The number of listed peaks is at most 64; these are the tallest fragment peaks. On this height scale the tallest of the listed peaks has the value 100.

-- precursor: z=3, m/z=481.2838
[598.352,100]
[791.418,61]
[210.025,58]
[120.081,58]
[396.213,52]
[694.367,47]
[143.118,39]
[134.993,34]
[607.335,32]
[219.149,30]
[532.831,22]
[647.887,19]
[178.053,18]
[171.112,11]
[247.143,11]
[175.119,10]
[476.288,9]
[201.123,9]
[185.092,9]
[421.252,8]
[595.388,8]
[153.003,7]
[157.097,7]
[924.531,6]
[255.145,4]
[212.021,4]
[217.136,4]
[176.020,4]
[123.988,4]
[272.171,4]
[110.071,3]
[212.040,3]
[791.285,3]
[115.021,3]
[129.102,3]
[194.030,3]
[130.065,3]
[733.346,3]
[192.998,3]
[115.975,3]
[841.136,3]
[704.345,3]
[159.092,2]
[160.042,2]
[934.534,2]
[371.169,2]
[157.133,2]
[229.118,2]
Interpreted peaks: 175.12 -> y1+ +R, 272.17 -> y2+ +P, 595.39 -> y5+ +PII, 476.29 -> y8++ +ARE, 532.83 -> y9++ +L, 598.35 -> y10++ +M, 647.89 -> y11++ +V, 247.14 -> b2+ +FV, 255.15 -> y2-NH3+, 934.53 -> y8-NH3+, 219.15 -> a2+, 120.08 -> imm F
Sequence: FVMLAREPIIPR
Confidence: 99%
PTMs: none; Molecular formula: C67H112N18O15S; Explained intensity: 38%; Bonds covered: 7 of 11; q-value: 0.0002; Order taken from the database: A5-E7, P8-I10

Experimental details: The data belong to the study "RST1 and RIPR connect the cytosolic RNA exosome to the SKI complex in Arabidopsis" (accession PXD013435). Source organism: Arabidopsis thaliana. Sample details: strain: Col-0; material: flower buds. Peptides were generated by digestion with trypsin. Tandem mass spectra were obtained on Q Exactive.